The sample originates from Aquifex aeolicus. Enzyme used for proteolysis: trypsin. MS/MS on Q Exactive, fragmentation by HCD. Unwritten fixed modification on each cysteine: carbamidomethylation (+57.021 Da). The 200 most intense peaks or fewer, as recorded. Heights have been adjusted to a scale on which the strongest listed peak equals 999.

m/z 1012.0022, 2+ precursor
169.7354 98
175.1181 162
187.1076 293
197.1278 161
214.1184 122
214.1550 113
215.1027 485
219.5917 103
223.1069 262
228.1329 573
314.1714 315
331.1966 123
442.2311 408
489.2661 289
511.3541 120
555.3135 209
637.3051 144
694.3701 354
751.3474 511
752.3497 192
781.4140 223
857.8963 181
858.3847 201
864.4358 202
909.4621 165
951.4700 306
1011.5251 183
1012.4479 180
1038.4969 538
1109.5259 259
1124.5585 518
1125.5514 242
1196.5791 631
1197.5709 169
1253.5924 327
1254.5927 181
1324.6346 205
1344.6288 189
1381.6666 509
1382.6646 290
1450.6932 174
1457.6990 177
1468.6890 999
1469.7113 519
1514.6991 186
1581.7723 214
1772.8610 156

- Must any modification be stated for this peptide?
  No modifications to list.

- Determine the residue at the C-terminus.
  Lysine (K)

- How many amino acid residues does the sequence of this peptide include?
  21 residues long.

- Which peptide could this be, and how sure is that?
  {"DVVQISGAEGGTGASPYSSIK": "very high"}

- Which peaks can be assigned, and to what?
  187.1076 [a2]; 215.1027 [b2]; 228.1329 [VQ internal]; 314.1714 [b3]; 442.2311 [b4]; 555.3135 [b5]; 694.3701 [y6]; 781.4140 [y7]; 909.4621 [y9]; 1124.5585 [y12]; 1253.5924 [y13]; 1254.5927 [y13 M+1]; 1324.6346 [y14]; 1381.6666 [y15]; 1382.6646 [y15 M+1]; 1450.6932 [y16-H2O]; 1468.6890 [y16]; 1581.7723 [y17]

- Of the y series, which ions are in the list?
  y6, y7, y9, y12, y13, y14, y15, y16 and y17.

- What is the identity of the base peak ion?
  At m/z 1468.6890 the ion is y16, which denotes the last 16 residues (SGAEGGTGASPYSSIK), charge 1+.

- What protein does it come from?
  Glutamate synthase [NADPH] large chain (gltB, O67512), residues 1034 to 1054.